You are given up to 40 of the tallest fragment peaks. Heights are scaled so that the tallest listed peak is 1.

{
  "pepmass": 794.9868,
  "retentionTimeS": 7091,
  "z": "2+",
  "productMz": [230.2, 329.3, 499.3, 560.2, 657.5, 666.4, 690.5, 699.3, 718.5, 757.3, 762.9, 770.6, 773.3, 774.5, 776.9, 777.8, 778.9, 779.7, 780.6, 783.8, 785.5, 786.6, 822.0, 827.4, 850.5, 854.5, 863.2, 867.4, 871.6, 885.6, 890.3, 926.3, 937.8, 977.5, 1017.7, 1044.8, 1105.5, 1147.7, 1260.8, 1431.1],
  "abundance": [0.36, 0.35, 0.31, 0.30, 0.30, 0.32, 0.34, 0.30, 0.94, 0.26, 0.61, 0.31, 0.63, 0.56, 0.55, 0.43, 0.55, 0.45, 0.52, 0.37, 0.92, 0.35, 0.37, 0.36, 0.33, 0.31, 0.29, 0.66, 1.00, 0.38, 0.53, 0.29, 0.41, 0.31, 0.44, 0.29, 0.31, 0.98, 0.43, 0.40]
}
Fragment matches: 718.5 (y4), 977.5 (y7 +SGD), 1147.7 (y9 +GL), 1260.8 (y10 +I), 329.3 (b1 +[TMT6plex]-V), 499.3 (b3 +IG), 871.6 (b7)
Proposed peptide: [TMT6plex]-VIGLSGDTQLK[TMT6plex]
Estimated confidence: 0.99
Modified residues: a TMT 6/10/11-plex tag on the N-terminus and a TMT 6/10/11-plex tag on K11; Theoretical neutral mass: 1587.9602 Da; Precursor error: -0.7 ppm; Intensity explained: 24%; Cleavages seen: 5 of 10; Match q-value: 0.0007; Protein: Interferon-induced helicase C domain-containing protein 1 (IFIH1, Q9BYX4); Protein positions: 387-397; Measured neutral mass: 1587.959 Da; Stretches of unproven order: S5-D7, T8-K11

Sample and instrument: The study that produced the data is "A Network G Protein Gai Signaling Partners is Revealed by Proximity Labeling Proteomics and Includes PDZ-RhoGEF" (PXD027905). Origin (species): Homo sapiens. Peptides were generated by digestion with trypsin. Fragmentation by CID; spectra measured on Orbitrap Fusion. Low-resolution MS/MS; allow 0.5 m/z on fragment masses.